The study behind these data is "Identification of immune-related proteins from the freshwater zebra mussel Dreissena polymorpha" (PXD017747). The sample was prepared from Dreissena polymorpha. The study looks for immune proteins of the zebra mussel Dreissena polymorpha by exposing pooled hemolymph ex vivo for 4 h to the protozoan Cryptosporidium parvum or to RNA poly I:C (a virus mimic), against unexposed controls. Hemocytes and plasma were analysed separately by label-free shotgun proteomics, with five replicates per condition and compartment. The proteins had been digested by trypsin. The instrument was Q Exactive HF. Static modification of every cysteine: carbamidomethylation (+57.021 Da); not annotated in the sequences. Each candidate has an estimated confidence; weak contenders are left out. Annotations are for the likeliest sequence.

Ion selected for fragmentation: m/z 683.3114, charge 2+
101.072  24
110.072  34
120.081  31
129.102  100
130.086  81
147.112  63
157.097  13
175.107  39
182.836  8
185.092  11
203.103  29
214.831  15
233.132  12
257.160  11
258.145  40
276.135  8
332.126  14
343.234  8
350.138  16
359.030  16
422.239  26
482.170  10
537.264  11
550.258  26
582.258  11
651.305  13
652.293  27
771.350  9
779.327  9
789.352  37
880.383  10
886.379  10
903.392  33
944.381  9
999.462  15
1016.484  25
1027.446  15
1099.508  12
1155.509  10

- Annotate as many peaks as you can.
  147.112 → y1 +K
422.239 → y3 +FQ
537.264 → y4 +D
652.293 → y5 +D
789.352 → y6 +H
903.392 → y7 +N
1016.484 → y8 +I
582.258 → y9^2 +M[Oxidation]
203.103 → b2 +TT
350.138 → b3 +M[Oxidation]
944.381 → b8
129.102 → y1-H2O
130.086 → y1-NH3
257.160 → y2-H2O
258.145 → y2-NH3
771.350 → y6-H2O
886.379 → y7-NH3
999.462 → y8-NH3
1099.508 → y9-CH4SO
550.258 → y9-CH4SO^2
185.092 → b2-H2O
332.126 → b3-H2O
880.383 → b8-CH4SO
1027.446 → b9-CH4SO
1155.509 → b10-CH4SO
175.107 → a2
651.305 → precursor-CH4SO^2
276.135 → FQ internal
101.072 → Q immonium
110.072 → H immonium
120.081 → F immonium

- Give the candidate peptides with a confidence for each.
  TTM[Oxidation]INHDDFQK
Confidence: 99%